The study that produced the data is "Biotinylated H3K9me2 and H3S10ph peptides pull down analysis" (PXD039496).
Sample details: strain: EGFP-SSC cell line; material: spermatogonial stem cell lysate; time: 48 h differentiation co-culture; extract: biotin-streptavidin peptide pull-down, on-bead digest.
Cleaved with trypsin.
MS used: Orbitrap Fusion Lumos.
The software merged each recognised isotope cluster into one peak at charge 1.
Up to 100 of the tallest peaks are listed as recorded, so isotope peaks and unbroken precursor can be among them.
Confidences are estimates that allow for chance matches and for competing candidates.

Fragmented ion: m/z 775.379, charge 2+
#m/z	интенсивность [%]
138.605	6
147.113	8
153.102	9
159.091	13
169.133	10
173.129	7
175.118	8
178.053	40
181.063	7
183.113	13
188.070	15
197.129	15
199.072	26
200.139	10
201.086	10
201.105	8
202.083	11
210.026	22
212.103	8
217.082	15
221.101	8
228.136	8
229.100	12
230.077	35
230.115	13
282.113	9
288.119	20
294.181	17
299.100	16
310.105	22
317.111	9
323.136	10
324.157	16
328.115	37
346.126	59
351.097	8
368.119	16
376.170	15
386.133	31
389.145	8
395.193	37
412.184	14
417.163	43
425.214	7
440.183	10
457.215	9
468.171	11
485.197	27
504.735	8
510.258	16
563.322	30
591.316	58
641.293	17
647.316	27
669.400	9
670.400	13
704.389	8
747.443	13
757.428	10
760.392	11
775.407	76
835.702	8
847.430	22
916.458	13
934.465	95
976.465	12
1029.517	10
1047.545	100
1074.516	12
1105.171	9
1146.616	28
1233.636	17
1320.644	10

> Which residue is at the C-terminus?
Lysine (K)

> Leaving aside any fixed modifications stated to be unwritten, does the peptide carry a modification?
No modifications to list.

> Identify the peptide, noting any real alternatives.
DNSSVLSSIHSEFK
Estimated probability: 0.99

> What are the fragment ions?
1047.545 = y9 | 934.465 = y8 | 230.077 = b2 | 386.133 = b4-H2O | 1146.616 = y10 | 485.197 = b5-H2O | 647.316 = y5 | 847.430 = y7 | 294.181 = y2 | 1233.636 = y11 | 510.258 = y4 | 299.100 = b3-H2O | 916.458 = y8-H2O | 202.083 = a2 | 760.392 = y6 | 317.111 = b3 | 147.113 = y1 | 425.214 = internal SSIH

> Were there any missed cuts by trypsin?
Zero.

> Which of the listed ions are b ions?
b2 and b3.

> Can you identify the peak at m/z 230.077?
The identity of the m/z 230.077 peak is b2: the first 2 residues (DN), charge 1+.

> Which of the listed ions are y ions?
y1, y2, y4, y5, y6, y7, y8, y9, y10 and y11.